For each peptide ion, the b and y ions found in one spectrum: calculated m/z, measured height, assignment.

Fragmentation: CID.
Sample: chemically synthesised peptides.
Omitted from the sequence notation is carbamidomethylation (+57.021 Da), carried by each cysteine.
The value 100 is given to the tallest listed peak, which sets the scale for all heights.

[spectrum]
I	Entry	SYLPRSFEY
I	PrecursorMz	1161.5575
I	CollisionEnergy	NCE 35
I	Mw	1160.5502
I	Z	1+
Peak m/z,RA (%),annotation
617.341,23,b5+
701.325,1,y5+
704.373,8,b6+
798.378,39,y6+
851.441,13,b7+
911.462,8,y7+
980.484,100,b8+
1074.526,3,y8+

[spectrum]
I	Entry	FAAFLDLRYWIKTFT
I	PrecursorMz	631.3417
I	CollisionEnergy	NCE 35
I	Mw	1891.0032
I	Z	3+
Peak m/z,RA (%),annotation
219.113,7,b2+
290.150,4,b3+
437.218,2,b4+
467.761,3,b8++
496.277,4,y4+
550.302,25,b5+
557.806,4,y8++
609.361,17,y5+
614.348,24,y9++
642.332,2,b10++
665.329,3,b6+
671.861,12,y10++
728.403,23,y11++
778.413,2,b7+
795.440,2,y6+
801.938,28,y12++
813.446,1,b13++
837.456,100,y13++
872.975,13,y14++
886.980,3,b14++
934.515,2,b8+
958.503,1,y7+

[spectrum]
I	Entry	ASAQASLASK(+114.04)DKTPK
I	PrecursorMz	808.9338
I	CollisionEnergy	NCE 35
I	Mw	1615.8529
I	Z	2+
Peak m/z,RA (%),annotation
244.166,30,y2+
345.213,18,y3+
358.172,4,b4+
429.209,19,b5+
459.256,5,y7++
473.308,32,y4+
494.775,5,y8++
516.241,11,b6+
588.335,25,y5+
594.833,11,y10++
629.325,14,b7+
630.351,12,y11++
636.831,17,b12++
687.355,20,b13++
694.381,27,y12++
700.362,20,b8+
729.899,37,y13++
735.881,46,b14++
773.415,42,y14++
787.394,28,b9+
830.473,16,y6+
917.505,72,y7+
988.542,100,y8+
1029.532,17,b10+
1101.626,37,y9+
1144.559,61,b11+
1188.658,59,y10+
1259.695,34,y11+
1272.654,28,b12+
1373.702,67,b13+
1387.754,1,y12+

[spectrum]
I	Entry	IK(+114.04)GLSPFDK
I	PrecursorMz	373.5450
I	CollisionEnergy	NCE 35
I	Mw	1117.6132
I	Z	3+
Peak m/z,RA (%),annotation
147.113,4,y1+
178.618,2,b2++
253.634,100,y4++
262.140,3,y2+
263.671,5,b4++
297.150,17,y5++
307.187,44,b5++
353.692,5,y6++
355.713,14,b6++
356.229,7,b2+
382.203,1,y7++
409.208,12,y3+
413.251,1,b3+
429.248,1,b7++
486.761,2,b8++
503.272,8,y8++
506.261,60,y4+
526.335,10,b4+
593.293,12,y5+
613.367,28,b5+
763.398,1,y7+

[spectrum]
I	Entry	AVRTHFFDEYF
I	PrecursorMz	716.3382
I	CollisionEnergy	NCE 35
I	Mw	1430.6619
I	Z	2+
Peak m/z,RA (%),annotation
327.214,3,b3+
329.150,6,y2+
356.698,2,b6++
430.232,3,b7++
458.192,1,y3+
487.746,32,b8++
502.711,1,y7++
552.267,77,b9++
565.320,14,b5+
573.219,1,y4+
631.285,4,y9++
633.799,100,b10++
680.820,4,y10++
859.457,16,b7+
867.356,4,y6+
974.484,13,b8+
1004.415,2,y7+
1103.527,17,b9+
1105.463,3,y8+
1266.590,2,b10+